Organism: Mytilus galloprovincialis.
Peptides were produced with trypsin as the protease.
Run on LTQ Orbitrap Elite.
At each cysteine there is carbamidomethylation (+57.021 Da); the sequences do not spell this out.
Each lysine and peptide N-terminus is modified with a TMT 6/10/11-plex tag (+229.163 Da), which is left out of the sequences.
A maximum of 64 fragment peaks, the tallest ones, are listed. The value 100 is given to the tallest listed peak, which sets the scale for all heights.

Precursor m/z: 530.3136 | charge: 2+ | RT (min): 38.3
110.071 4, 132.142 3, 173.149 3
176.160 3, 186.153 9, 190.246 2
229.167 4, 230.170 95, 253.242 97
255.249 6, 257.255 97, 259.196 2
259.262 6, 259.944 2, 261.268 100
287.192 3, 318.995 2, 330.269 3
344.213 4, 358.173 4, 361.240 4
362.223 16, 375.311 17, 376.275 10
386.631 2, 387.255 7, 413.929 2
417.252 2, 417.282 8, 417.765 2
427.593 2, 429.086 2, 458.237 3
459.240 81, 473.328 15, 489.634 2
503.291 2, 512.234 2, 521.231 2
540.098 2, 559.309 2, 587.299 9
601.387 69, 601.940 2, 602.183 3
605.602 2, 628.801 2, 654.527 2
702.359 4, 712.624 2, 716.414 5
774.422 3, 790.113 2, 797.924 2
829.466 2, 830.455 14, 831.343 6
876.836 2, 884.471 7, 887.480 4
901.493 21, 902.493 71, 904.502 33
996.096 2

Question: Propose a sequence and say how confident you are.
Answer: GGN[+0.9840]AGPK (0.95)

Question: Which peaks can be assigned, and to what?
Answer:
  230.17 intact tag
  459.24 b3
  601.39 y4
  473.33 y2
  376.28 y1
  587.30 b5
  716.41 y5
  344.21 b2
  287.19 b1
  259.20 a1

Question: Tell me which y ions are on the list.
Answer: y1, y2, y4 and y5.

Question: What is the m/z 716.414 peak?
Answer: Peak at m/z 716.414, assigned y5: the last 5 residues (NAGPK), charge 1+.